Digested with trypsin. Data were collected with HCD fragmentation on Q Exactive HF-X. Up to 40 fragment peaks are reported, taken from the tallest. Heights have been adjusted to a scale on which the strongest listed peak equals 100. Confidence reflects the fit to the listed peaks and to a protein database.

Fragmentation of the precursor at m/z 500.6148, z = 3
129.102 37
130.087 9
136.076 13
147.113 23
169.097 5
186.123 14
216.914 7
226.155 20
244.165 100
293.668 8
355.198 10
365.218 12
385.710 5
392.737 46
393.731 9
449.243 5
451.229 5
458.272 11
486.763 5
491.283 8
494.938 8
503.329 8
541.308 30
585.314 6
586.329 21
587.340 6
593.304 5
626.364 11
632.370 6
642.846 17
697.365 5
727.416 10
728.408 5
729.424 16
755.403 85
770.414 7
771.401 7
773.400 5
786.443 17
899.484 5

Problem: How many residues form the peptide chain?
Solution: Number of residues: 13.

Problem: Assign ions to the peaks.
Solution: 147.11 is y1; 503.33 is y4; 632.37 is y5; 729.42 is y6; 365.22 is y6(2+); 786.44 is y7; 393.73 is y7(2+); 458.27 is b4; 586.33 is b5; 293.67 is b5(2+); 771.40 is b7; 129.10 is y1-H2O; 130.09 is y1-NH3; 449.24 is y8-NH3(2+); 697.37 is b6-NH3; 494.94 is precursor-NH3(3+)

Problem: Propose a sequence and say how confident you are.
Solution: TRSLQQGPESLRK
Match probability: 99%

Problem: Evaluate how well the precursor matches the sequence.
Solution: The calculated m/z comes out at 500.6145, for an error of +0.7 ppm.

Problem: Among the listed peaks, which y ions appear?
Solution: y1, y4, y5, y6 and y7.